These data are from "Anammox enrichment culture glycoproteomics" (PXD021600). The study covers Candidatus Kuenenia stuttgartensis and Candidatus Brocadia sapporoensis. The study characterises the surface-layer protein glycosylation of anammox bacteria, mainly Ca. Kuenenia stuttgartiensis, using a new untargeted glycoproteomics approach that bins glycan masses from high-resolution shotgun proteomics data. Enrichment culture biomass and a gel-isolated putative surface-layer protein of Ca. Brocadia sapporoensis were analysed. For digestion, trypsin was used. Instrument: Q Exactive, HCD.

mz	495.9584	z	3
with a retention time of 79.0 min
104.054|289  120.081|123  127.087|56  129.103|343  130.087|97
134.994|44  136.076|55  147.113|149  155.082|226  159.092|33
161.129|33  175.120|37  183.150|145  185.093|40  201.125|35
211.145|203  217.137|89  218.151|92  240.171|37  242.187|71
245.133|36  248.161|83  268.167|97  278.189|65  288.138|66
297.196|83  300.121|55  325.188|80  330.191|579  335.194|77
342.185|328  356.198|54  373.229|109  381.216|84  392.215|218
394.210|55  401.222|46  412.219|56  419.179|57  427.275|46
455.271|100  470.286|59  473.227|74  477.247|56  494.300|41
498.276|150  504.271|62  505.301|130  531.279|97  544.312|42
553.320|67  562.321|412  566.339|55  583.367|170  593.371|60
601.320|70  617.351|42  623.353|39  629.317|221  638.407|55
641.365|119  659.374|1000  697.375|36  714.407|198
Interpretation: LKMPIMIPGLGSTK
Certainty: very strong, 99%
Alternatives: none
Molecular formula: C67H120N16O17S2
Precursor error: +5.0 ppm
Matched intensity: 74%
Cleavages seen: 12 of 13
From protein: Glutamate synthase (NADPH) large chain (KsCSTR_24380, Q1Q3W5)
Residues: 114-127
Fragment ions: {"y1": 147.113, "y2": 248.161, "y3": 335.194, "y4": 392.215, "y5": 505.301, "y6": 562.321, "y7": 659.374, "y7(2+)": 330.191, "b2": 242.187, "b3": 373.229, "b4": 470.286, "b5": 583.367, "b6": 714.407, "y1-H2O": 129.103, "y1-NH3": 130.087, "y3-H2O(2+)": 159.092, "y6-H2O": 544.312, "y7-H2O": 641.365, "b3-NH3": 356.198, "b5-NH3": 566.339, "b6-NH3": 697.375, "internal PG-CO": 127.087, "internal PG": 155.082, "internal PI-CO": 183.150, "internal PI": 211.145, "internal IM-CO": 217.137, "internal IM": 245.133, "internal IPG": 268.167, "internal PGLG": 325.188, "internal MPI": 342.185, "internal PGLGS": 412.219, "internal PIMI": 455.271, "internal MPIM": 473.227, "M immonium": 104.054}